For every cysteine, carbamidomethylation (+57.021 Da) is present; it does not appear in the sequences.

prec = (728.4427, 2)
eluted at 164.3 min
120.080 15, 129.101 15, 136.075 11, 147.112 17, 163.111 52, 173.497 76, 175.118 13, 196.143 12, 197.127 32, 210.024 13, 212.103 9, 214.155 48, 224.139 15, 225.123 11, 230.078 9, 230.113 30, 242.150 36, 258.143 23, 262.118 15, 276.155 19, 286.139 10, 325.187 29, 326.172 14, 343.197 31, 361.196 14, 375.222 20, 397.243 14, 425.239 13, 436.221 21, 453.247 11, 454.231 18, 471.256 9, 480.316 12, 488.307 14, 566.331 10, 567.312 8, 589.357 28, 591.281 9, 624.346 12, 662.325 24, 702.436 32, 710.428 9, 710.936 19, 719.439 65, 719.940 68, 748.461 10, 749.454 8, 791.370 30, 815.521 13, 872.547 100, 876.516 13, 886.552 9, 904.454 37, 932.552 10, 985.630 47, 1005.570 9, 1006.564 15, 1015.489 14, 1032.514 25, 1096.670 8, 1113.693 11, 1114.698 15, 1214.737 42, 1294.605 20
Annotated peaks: 147.112 = y1; 276.155 = y2; 375.222 = y3; 488.307 = y4; 589.357 = y5; 702.436 = y6; 815.521 = y7; 872.547 = y8; 985.630 = y9; 1113.693 = y10; 1214.737 = y11; 242.150 = b2; 343.197 = b3; 471.256 = b4; 129.101 = y1-H2O; 258.143 = y2-H2O; 1096.670 = y10-NH3; 224.139 = b2-H2O; 225.123 = b2-NH3; 325.187 = b3-H2O; 326.172 = b3-NH3; 453.247 = b4-H2O; 454.231 = b4-NH3; 566.331 = b5-H2O; 567.312 = b5-NH3; 214.155 = a2; 719.439 = p-H2O++; 212.103 = int. TQ-H2O; 230.113 = int. TQ; 719.940 = p-H2O++ isotope; 1114.698 = y10 isotope
ID: QLTQLGLLTLVEK, 0.99
Molecular formula: C66H118N16O20; Monoisotopic mass: 1454.8708 Da; Intensity explained: 57%; Backbone bonds with an ion: 11 of 12; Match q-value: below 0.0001; Protein: DENN domain-containing protein 4C (Dennd4c, A6H8H2); Measured neutral mass: 1454.871 Da; Residues whose order the peaks leave open: Q1-L2

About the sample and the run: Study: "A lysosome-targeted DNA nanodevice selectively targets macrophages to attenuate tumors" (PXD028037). Material from Mus musculus was analysed. The study asks why tumor-associated macrophages cross-present antigens poorly, linking this to hyperactive lysosomal cysteine protease activity, and tests a lysosome-targeted DNA nanodevice (E64-DNA) that inhibits these proteases in mouse tumor models. Proteomics compared whole-cell lysates of M1 and M2 bone marrow-derived macrophages and sorted M1-like and M2-like tumor-associated macrophages. The digesting enzyme was trypsin. Instrument = Orbitrap Fusion Lumos; fragmentation = HCD.